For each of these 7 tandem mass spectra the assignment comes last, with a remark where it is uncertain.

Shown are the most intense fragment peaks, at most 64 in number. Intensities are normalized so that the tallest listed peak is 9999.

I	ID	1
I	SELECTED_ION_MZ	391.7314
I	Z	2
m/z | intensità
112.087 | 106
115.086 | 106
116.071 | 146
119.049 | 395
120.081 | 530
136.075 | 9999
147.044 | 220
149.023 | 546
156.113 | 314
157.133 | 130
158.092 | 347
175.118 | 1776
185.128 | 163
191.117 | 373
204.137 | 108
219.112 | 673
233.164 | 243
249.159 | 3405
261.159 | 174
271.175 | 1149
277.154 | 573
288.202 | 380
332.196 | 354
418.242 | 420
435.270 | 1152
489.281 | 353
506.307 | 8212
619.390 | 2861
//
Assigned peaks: none
Candidates: no confident match

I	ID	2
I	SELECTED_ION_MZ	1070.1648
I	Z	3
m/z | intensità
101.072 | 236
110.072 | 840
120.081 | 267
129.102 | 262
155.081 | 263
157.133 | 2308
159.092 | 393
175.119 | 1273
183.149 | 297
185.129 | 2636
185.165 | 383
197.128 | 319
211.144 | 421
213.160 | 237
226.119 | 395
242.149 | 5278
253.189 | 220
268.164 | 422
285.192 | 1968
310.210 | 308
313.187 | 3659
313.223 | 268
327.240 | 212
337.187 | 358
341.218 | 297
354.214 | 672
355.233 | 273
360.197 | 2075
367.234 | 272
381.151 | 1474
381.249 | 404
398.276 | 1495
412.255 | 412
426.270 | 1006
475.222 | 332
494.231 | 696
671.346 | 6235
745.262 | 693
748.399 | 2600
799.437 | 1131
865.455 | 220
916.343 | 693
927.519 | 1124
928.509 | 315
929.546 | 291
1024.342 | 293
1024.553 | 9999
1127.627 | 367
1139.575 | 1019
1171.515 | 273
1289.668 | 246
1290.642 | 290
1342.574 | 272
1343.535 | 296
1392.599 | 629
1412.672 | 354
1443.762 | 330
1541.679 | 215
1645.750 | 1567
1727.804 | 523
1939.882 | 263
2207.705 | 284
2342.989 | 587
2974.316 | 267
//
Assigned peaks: none
Candidates: no peptide assigned

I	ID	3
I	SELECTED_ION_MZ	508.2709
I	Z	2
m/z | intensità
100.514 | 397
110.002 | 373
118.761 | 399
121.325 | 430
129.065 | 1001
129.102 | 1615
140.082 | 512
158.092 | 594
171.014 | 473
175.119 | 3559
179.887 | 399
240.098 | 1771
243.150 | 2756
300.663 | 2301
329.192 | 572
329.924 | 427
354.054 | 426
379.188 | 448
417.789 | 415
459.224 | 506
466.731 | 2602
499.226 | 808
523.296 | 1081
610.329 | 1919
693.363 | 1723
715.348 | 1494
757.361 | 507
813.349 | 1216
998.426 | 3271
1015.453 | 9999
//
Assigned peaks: none
Candidates: no confident match

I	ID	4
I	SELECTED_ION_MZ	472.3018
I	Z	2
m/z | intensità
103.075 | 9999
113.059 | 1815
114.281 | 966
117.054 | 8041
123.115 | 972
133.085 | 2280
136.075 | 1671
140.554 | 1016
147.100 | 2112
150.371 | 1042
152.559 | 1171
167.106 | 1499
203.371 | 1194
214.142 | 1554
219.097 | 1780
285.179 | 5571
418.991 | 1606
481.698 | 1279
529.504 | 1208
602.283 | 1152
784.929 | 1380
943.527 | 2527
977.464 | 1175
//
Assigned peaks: none
Candidates: unknown

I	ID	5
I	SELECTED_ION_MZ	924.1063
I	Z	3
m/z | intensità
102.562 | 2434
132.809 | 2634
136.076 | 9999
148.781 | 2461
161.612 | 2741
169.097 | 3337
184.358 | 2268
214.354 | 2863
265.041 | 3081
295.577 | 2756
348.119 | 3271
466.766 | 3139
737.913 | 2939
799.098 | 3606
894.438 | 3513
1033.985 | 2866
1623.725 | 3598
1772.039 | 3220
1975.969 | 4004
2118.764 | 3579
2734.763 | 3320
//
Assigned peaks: y17(2+) at 1033.985, b14 at 1623.725, immonium Y at 136.076
Candidates:
1) NIM(ox)DTLTFSIYNHGC(cam)TGLFERHK (60%)
2) none of these (40%)

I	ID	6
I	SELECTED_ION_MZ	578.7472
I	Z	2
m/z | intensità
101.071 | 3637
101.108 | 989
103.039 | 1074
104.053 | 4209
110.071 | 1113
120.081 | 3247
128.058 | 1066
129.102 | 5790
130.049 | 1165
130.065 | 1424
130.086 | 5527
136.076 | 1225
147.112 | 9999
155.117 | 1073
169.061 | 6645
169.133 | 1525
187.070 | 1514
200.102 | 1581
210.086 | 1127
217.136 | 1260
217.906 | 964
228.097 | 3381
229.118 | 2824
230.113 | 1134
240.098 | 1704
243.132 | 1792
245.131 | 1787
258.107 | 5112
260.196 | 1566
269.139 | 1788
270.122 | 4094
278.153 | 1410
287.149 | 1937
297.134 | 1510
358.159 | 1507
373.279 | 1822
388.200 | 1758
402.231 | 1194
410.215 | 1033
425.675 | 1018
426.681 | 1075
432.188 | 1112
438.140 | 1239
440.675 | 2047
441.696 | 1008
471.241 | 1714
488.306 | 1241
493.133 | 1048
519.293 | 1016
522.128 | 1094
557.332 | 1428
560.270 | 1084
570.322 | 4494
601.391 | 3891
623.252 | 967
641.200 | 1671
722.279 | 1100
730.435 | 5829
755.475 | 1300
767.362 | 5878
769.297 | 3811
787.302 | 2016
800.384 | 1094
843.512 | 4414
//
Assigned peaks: none
Candidates: unidentified

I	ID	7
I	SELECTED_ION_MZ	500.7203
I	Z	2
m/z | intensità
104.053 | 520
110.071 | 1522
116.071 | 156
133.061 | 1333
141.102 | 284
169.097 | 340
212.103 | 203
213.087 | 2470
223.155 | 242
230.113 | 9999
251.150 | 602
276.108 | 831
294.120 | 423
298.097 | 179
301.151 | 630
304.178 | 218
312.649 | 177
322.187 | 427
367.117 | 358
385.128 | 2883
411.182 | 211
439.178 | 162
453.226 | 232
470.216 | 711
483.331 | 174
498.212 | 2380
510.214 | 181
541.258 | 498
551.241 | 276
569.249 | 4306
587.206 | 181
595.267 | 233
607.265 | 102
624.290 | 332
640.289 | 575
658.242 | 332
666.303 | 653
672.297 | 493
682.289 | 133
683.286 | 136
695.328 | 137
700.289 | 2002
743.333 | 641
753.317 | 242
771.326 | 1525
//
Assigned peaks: none
Candidates: not identified

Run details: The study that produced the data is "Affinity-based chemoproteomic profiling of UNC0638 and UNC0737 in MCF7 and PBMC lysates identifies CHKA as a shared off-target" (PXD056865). Sample source (organism): Homo sapiens. Affinity-based chemoproteomics was used to find protein targets of the G9a/GLP inhibitor UNC0638 and its inactive control UNC0737. A biotinylated UNC0638 analogue on streptavidin beads enriched binders from MCF7 or PBMC lysates pre-incubated with DMSO, UNC0638 or UNC0737 as competitors. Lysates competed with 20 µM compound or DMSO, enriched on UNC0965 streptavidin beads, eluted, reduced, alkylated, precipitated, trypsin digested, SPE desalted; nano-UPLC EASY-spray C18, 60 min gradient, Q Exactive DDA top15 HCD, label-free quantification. The digestion used trypsin. Measurements were performed with Q Exactive as the instrument. Peaks come from MaxQuant's processed lists, in which most multiply charged fragments are given as 1+.